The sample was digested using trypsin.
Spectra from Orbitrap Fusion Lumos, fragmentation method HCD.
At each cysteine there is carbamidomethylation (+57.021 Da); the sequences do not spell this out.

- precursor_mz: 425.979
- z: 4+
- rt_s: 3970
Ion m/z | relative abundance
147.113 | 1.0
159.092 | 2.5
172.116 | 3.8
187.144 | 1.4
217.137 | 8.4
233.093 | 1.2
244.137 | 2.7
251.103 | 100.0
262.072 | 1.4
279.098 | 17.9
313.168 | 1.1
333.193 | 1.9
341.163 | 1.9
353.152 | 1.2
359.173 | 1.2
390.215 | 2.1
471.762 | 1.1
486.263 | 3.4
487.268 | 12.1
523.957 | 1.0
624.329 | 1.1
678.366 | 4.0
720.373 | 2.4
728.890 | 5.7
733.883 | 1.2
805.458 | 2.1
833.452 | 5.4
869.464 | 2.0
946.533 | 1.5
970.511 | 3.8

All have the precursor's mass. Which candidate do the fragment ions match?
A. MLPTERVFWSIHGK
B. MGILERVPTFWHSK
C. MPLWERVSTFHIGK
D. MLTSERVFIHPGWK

Answer: D

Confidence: 99%
Peak assignments:
y1	147.113
immonium W	159.092
a2	217.137
y4++	244.137
y2	333.193
int(PGW)	341.163
y3	390.215
y12+++	486.263
y4	487.268
y13+++	523.957
y5	624.329
y11++	678.366
y12++	728.890